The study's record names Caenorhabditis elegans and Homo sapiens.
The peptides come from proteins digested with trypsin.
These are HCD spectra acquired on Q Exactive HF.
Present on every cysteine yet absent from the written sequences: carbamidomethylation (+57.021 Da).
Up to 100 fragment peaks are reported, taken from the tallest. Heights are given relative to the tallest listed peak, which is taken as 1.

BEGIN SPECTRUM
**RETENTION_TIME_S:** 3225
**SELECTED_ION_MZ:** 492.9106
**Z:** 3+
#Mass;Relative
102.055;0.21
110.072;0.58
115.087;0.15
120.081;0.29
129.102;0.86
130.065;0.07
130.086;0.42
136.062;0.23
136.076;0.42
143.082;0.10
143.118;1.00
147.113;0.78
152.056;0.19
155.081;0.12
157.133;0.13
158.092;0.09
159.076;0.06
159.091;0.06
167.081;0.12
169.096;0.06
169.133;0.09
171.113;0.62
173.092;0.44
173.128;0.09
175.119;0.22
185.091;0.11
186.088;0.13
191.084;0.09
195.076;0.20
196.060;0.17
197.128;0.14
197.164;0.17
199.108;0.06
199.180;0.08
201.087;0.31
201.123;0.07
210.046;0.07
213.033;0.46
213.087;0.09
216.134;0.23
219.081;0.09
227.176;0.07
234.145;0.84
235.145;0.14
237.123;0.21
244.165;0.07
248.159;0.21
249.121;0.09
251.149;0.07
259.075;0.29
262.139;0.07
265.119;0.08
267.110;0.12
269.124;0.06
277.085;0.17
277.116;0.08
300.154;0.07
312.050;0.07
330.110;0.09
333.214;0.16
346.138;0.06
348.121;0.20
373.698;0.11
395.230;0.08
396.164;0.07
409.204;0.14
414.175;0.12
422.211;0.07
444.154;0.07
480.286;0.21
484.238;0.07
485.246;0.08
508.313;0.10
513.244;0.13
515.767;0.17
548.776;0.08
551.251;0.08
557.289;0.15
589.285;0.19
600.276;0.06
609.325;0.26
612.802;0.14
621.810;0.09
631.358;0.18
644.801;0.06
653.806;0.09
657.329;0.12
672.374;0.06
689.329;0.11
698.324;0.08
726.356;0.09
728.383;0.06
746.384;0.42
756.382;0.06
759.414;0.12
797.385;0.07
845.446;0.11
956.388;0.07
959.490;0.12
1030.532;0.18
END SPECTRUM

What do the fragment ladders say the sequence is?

Neutral mass 1475.710 Da (precursor m/z 492.9106, 3+).

From a start of water plus a proton (19.018), the y ions read from the C-terminal end:
y1 147.113: +128.095 = K
y2 234.145: +87.032 = S
y3 333.214: +99.069 = V
y4 480.286: +147.072 = F
y5 609.325: +129.039 = E
y6 746.384: +137.059 = H
y7 845.446: +99.062 = V
y8 959.490: +114.044 = N
y9 1030.532: +71.042 = A
Delta mass, final y ion to intact peptide (MH+): 446.19 = a stretch of undetermined residues

b ladder as read from the N-terminus, with a proton (1.007) as the base:
b2 171.113: +170.106 = a gap, perhaps A + V, or G + L/I
b3 300.154: +129.041 = E

b 300.154 plus y 1030.532 differs from the neutral mass plus two protons by 147.04 = M(+15.99)

These steps get as far as <170.106>EM[+15.9949]ANVHEFVSK, leaving the gaps open.

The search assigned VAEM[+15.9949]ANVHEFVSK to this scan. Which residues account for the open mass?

VA weighs 170.106, for the gap of 170.106.
Calculated mass 1475.708 Da; observed 1475.710 Da.

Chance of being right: 99%
Matched peaks: 102.06: imm E, 110.07: imm H, 120.08: imm F, 129.10: y1-H2O, 130.09: y1-NH3, 143.12: a2, 147.11: y1, 158.09: internal-AN-CO, 171.11: b2, 173.09: internal-AE-CO, 186.09: internal-AN, 191.08: internal-M[+15.9949]A-CO, 201.09: internal-AE, 216.13: y2-H2O, 219.08: internal-M[+15.9949]A, 234.15: y2, 249.12: internal-EF-CO, 259.08: internal-EM[+15.9949]-H2O, 267.11: internal-HE, 277.09: internal-EM[+15.9949], 277.12: internal-EF, 300.15: b3, 330.11: internal-AEM[+15.9949]-H2O, 333.21: y3, 348.12: internal-AEM[+15.9949], 373.70: y6^2, 396.16: internal-HEF-H2O, 414.18: internal-HEF, 480.29: y4, 513.24: internal-VHEF, 515.77: y9^2, 557.29: y10-CH4SO^2, 589.29: y10^2, 609.33: y5, 621.81: y11-CH4SO^2, 644.80: y11-H2O^2, 653.81: y11^2, 657.33: y12-CH4SO^2, 689.33: y12^2, 728.38: y6-H2O, 746.38: y6, 845.45: y7, 959.49: y8, 1030.53: y9